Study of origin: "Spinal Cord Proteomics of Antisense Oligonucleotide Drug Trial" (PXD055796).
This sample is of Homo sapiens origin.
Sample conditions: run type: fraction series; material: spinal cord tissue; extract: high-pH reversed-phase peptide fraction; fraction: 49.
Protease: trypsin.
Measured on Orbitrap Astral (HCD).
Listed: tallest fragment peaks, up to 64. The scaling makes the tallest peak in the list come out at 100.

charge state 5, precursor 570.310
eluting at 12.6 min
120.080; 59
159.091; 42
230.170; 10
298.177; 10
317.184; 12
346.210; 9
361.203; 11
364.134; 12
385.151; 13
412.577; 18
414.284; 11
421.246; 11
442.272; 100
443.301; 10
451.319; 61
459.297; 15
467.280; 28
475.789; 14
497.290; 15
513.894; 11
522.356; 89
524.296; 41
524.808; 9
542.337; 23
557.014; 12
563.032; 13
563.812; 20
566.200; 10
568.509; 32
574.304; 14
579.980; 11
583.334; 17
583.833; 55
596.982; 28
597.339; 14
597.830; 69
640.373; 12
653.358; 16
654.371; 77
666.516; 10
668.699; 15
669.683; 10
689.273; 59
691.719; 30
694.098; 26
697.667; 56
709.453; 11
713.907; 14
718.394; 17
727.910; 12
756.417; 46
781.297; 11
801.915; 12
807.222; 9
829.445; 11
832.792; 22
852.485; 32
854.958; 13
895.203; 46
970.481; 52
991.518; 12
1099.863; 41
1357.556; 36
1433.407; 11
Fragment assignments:
  120.080 imm(F)
  159.091 imm(W)
  346.210 y_3-NH3++
  451.319 y_1
  467.280 b_5++
  522.356 y_2
  524.296 b_6++
  597.830 b_7++
  654.371 b_8++
  727.910 b_9++
  756.417 b_10++
  854.958 b_12-H2O++
Proposed peptide: (+304.21)-LFRPDNFIFGQSGAGNNWAK(+304.21)
P(correct): 90%
Close rivals: none
PTMs: a TMTpro tag on the N-terminus and a TMTpro tag on K20; Elemental formula: C119[13C]14H197N31[15N]4O34; Theoretical neutral mass: 2846.5113 Da; Intensity explained: 33%; Backbone bonds with an ion: 8 of 19; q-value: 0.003; Taxon: Homo sapiens; Specificity: one end was not made by the enzyme